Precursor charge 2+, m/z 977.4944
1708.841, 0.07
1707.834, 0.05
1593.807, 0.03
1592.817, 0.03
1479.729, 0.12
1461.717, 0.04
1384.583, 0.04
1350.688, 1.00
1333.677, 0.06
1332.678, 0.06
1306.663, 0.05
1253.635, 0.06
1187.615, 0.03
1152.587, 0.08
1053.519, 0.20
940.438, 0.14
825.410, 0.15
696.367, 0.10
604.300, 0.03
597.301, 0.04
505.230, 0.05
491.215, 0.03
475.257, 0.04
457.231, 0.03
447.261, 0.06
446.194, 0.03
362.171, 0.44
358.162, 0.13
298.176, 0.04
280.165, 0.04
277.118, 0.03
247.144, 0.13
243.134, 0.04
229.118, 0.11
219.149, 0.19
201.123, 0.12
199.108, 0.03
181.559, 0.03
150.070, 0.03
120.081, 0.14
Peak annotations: 597.30 = y5; 696.37 = y6 +V; 825.41 = y7 +E; 940.44 = y8 +D; 1053.52 = y9 +I; 1152.59 = y10 +V; 1253.64 = y11 +T; 1350.69 = y12 +P; 1479.73 = y13 +E; 1592.82 = y14 +L; 1707.83 = y15 +D; 247.14 = b2 +FV; 362.17 = b3 +D; 475.26 = b4 +L; 604.30 = b5 +E; 1332.68 = y12-H2O; 1333.68 = y12-NH3; 1461.72 = y13-H2O; 219.15 = a2; 447.26 = a4; 199.11 = internal-PT; 201.12 = internal-TV; 229.12 = internal-DL; 243.13 = internal-LE; 280.17 = internal-PTV-H2O; 298.18 = internal-PTV; 358.16 = internal-DLE; 457.23 = internal-VDLE; 120.08 = Imm-F; 1593.81 = y14 iso1; 1708.84 = y15 iso1
Peptide call: FVDLEPTVIDEVRTGTY (secure)
Molecular formula: C88H136N20O30
Explained intensity: 93%
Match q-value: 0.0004
Precursor neutral mass: 1952.974 Da
Cleavage: one end was not made by the enzyme
Residues whose order the peaks leave open: F1-V2, R13-Y17

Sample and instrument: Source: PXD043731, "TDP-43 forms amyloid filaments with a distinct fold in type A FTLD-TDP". The biological material was derived from Homo sapiens. The study determines cryo-EM structures of assembled TDP-43 filaments from prefrontal cortex of individuals with type A FTLD-TDP. Mass spectrometry of the sarkosyl-insoluble, pronase-treated filament fraction was used to identify post-translational modifications of assembled TDP-43. The two runs are STAGE-tip fractions of chymotryptic digests; there is no control group. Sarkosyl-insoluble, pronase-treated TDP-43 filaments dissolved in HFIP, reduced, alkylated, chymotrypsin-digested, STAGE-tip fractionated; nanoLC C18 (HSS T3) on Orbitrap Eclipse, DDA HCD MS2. Protein cleavage by chymotrypsin. Acquisition: HCD on Orbitrap Eclipse.